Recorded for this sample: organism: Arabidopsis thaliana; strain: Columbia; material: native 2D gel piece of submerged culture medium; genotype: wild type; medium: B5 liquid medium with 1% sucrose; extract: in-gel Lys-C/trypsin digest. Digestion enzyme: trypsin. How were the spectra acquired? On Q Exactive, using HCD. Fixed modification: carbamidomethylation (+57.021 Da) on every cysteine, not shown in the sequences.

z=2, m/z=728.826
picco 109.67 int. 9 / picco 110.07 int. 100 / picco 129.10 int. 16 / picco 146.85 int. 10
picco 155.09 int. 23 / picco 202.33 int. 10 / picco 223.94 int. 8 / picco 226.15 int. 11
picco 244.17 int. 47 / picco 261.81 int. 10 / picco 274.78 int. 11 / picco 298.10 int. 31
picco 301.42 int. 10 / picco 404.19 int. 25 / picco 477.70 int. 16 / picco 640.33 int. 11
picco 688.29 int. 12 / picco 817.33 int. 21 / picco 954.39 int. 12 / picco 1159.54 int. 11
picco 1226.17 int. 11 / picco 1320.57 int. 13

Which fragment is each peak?
244.17 is y2 +PK | 404.19 is y3 +C | 640.33 is y5 +HV | 1159.54 is y9 | 298.10 is b2 +HC | 688.29 is b5 +YNL | 817.33 is b6 +E | 954.39 is b7 +H | 477.70 is b7(2+) | 129.10 is y1-H2O | 226.15 is y2-H2O | 110.07 is immonium H

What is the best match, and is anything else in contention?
{"HCYNLEHVCPK": "99%"}